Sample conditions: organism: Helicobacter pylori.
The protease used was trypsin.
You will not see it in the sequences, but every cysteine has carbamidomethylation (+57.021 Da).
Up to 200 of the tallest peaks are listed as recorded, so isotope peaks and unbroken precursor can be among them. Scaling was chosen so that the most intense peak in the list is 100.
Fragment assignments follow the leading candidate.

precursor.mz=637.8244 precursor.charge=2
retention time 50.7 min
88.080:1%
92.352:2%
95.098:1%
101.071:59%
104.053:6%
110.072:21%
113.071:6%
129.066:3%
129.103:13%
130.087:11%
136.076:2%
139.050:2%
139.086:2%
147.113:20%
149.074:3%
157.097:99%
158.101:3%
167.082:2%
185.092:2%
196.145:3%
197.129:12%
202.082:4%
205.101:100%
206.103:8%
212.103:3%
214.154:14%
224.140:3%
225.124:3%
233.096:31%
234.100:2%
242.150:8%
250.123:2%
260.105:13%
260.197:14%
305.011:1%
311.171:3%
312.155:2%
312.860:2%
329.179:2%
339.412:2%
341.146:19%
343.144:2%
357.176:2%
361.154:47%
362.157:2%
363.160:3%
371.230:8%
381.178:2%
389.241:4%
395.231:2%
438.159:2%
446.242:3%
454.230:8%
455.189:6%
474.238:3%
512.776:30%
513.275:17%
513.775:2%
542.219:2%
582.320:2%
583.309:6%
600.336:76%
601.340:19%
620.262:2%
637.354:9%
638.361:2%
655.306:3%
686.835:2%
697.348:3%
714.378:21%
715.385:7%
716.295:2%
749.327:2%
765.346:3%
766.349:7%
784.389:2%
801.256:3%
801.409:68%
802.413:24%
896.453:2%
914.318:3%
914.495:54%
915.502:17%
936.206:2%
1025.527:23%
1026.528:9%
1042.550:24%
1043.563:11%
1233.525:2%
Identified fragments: 147.11: y1; 260.20: y2; 389.24: y3; 600.34: y5; 714.38: y6; 801.41: y7; 914.50: y8; 1042.55: y9; 233.10: b2; 361.15: b3; 474.24: b4; 129.10: y1-H2O; 130.09: y1-NH3; 371.23: y3-H2O; 582.32: y5-H2O; 583.31: y5-NH3; 697.35: y6-NH3; 784.39: y7-NH3; 1025.53: y9-NH3; 512.78: y9-H2O++; 343.14: b3-H2O; 205.10: a2; 446.24: a4; 202.08: int. SN; 212.10: int. NP; 214.15: int. QL-CO; 242.15: int. QL; 260.11: int. MQ; 311.17: int. QLS-H2O; 329.18: int. QLS; 341.15: int. PNE; 357.18: int. NEI; 454.23: int. PNEI; 455.19: int. NPNE; 101.07: imm. Q; 104.05: imm. M; 206.10: a2 13C; 234.10: b2 13C; 362.16: b3 13C; 513.28: y9-H2O++ 13C; 513.78: y9-H2O++ 13C2; 601.34: y5 13C; 715.39: y6 13C; 802.41: y7 13C; 915.50: y8 13C; 1026.53: y9-NH3 13C
Peptide call: TMQLSNPNEIK
Probability: 99%
Close rivals: none
Modified residues: none
Chemical formula: C53H91N15O19S
Theoretical neutral mass: 1273.6336 Da
Error: +0.5 ppm
Protein's organism: Helicobacter pylori
Order not fixed by the main ion series: T1-M2, P7-N8